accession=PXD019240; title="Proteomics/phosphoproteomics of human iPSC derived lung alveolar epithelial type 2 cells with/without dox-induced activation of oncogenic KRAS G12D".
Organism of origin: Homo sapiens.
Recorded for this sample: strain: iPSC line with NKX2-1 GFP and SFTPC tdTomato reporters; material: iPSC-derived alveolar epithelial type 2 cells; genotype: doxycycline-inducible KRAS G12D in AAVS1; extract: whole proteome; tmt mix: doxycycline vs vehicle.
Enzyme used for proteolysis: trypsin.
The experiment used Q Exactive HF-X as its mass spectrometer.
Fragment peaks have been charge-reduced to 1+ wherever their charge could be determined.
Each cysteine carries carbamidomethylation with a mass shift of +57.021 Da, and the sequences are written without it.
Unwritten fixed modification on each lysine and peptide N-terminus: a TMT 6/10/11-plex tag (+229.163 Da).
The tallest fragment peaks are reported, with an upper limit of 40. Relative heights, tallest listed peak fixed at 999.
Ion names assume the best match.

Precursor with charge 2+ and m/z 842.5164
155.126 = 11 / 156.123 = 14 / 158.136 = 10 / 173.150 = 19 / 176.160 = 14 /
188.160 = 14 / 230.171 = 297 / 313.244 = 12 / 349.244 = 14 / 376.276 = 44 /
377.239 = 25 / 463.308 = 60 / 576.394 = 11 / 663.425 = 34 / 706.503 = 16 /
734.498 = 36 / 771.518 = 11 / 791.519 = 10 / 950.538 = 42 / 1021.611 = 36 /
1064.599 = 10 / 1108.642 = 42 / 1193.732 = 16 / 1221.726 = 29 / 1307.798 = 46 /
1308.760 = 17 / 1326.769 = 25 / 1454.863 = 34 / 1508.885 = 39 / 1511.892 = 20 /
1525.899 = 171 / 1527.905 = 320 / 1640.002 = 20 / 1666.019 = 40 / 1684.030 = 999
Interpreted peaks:
376.28  y1+ +K
463.31  y2+ +S
576.39  y3+ +I
663.43  y4+ +S
950.54  y7+ +GTE
1307.80  y8+ +K
377.24  b1+ +F
734.50  b2+ +K
791.52  b3+ +G
1021.61  b5+ +TE
1108.64  b6+ +S
1221.73  b7+ +I
1308.76  b8+ +S
349.24  a1+
706.50  a2+
1193.73  a7+
1684.03  p+
230.17  whole tag
Ranked matches:
#1 FKGTESISK - 0.99
Mods: only the fixed ones
Theoretical neutral mass: 1683.0176 Da
Precursor mass error: +0.4 ppm
Share of listed intensity explained: 69%
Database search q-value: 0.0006
Measured neutral mass: 1683.018 Da
Order taken from the database: T4-E5